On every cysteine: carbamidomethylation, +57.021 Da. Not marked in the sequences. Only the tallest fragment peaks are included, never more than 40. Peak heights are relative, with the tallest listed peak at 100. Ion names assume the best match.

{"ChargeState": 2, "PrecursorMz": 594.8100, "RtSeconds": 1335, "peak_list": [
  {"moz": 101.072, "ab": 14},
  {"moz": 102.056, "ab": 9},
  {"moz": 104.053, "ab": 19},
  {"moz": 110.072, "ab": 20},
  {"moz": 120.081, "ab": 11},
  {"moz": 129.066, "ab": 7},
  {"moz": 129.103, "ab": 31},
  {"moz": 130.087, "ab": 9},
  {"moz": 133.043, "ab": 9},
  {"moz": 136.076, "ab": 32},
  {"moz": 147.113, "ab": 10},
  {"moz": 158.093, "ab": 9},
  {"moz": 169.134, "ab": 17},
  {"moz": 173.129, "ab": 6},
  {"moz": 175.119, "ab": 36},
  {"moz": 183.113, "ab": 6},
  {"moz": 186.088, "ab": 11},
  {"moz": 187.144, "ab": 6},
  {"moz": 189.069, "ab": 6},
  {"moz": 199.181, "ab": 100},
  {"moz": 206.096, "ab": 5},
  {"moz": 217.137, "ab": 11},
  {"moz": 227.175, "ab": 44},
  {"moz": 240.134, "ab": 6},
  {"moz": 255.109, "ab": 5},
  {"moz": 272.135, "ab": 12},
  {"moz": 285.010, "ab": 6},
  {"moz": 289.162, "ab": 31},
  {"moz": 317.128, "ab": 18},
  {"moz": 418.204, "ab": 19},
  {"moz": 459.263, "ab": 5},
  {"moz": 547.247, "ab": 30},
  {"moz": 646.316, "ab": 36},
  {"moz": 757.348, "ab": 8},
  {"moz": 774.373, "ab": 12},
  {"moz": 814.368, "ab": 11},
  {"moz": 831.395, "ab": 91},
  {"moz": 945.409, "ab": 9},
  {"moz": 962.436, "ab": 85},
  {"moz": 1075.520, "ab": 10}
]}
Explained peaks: immonium Q (101.072), immonium E (102.056), immonium M (104.053), y1-17 (158.093), y1 (175.119), int(GQ) (186.088), int(MG) (189.069), a2 (199.181), b2 (227.175), y2-17 (272.135), y2 (289.162), int(MGQ) (317.128), y3 (418.204), y4 (547.247), y5 (646.316), y6-17 (757.348), y6 (774.373), y7-17 (814.368), y7 (831.395), y8-17 (945.409), y8 (962.436), y9 (1075.520)
Top hit: LLMGQVEENR [strong]
Formula: C49H85N15O17S; Error: +7.2 ppm; Bonds covered: 9 of 9; Protein: Procollagen C-endopeptidase enhancer 1 (PCOLCE, Q15113); Species: Homo sapiens; Neutral mass: 1187.605 Da

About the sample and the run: The sample under study is from Homo sapiens. Sample conditions: material: cell culture supernatant; extract: secreted protein fraction; treatment: interleukin 1-beta; method: data-dependent LC-MS/MS, Q Exactive, label-free. MS/MS fragmentation: HCD.